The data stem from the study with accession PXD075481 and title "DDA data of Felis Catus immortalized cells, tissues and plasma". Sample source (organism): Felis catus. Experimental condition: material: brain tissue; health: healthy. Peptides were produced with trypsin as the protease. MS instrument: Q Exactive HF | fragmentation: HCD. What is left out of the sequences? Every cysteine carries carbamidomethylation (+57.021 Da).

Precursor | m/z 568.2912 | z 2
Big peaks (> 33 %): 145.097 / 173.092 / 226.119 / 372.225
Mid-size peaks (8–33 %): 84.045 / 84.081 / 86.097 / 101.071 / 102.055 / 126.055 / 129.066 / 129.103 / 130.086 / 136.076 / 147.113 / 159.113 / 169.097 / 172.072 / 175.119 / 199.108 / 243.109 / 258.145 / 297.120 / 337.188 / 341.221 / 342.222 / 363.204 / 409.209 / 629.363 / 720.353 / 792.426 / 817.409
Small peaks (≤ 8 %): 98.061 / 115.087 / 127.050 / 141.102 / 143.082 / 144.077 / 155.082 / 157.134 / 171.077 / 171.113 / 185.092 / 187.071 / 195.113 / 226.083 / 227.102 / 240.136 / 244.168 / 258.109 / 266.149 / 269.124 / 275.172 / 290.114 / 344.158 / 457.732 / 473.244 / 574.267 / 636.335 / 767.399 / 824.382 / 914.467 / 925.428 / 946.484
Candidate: LPTTMTTNEK
How sure: strong
Modified residues: none
Elemental formula: C47H82N12O18S
Theoretical neutral mass: 1134.5591 Da
Matched intensity: 19%
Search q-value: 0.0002
Species: Felis catus
Order not fixed by the main ion series: L1-P2, T4-E9
Peak annotations: 84.045 imm(E-18), 84.081 imm(K-17), 86.097 imm(L/I), 102.055 imm(E), 129.103 y1-18, 130.086 y1-17, 147.113 y1, 258.145 y2-18, 473.244 y4-18, 824.382 y7, 925.428 y8